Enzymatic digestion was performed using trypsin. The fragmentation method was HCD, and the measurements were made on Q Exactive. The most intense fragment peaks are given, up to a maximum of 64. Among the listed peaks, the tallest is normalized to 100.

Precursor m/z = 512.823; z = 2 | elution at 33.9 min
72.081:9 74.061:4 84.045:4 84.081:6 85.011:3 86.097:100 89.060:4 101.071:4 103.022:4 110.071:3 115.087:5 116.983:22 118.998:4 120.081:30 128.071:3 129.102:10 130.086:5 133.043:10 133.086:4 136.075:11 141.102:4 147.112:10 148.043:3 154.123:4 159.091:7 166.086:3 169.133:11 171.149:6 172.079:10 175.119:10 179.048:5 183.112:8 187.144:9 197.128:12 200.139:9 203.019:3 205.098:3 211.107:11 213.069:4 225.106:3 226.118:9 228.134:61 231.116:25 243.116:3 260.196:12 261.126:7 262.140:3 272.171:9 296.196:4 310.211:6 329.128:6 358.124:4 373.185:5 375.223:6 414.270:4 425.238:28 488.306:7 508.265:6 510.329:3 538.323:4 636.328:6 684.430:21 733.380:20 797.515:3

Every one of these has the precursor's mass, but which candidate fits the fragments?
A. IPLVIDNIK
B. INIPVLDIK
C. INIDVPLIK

Choice B (INIPVLDIK). The matched b and y ions number 2 for A, 7 for B and 5 for C.

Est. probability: 0.99
Assignments: y1 at 147.112; y2 at 260.196; y3 at 375.223; y4 at 488.306; y6 at 684.430; y7 at 797.515; b2 at 228.134; y1-H2O at 129.102; y1-NH3 at 130.086; b2-NH3 at 211.107; a2 at 200.139; internal-IPV at 310.211; internal-PVLD at 425.238; internal-PVLDI at 538.323; immonium V at 72.081; immonium K-NH3 at 84.081; immonium L/I at 86.097